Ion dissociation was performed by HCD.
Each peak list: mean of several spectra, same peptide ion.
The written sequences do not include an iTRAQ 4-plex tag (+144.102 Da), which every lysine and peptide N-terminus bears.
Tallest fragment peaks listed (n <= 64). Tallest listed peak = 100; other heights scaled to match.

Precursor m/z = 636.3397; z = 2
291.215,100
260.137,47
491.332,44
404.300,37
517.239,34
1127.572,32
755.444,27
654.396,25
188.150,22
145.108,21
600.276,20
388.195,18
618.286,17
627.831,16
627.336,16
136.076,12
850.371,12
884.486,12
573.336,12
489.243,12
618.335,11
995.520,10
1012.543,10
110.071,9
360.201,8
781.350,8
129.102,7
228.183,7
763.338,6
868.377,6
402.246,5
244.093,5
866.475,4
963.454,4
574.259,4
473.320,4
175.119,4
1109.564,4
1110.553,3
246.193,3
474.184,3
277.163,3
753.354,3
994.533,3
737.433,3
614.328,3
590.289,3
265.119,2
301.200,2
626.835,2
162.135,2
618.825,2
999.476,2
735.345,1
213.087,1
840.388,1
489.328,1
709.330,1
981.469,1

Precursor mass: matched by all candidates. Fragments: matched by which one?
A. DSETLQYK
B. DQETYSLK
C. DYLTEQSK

B
How many b and y ions does each candidate match? 4 for A, 14 for B and 4 for C.

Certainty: 99%
Peak identities: {"291.215": "y1", "404.300": "y2", "491.332": "y3", "654.396": "y4", "755.444": "y5", "884.486": "y6", "1012.543": "y7", "260.137": "b1", "388.195": "b2", "517.239": "b3", "618.286": "b4", "781.350": "b5", "868.377": "b6", "981.469": "b7", "473.320": "y3-H2O", "737.433": "y5-H2O", "866.475": "y6-H2O", "994.533": "y7-H2O", "995.520": "y7-NH3", "600.276": "b4-H2O", "763.338": "b5-H2O", "850.371": "b6-H2O", "963.454": "b7-H2O", "360.201": "a2", "489.243": "a3", "590.289": "a4", "753.354": "a5", "840.388": "a6", "627.336": "prec-H2O 2+", "627.831": "prec-NH3 2+", "265.119": "TY internal", "136.076": "Imm-Y", "145.108": "cleaved tag"}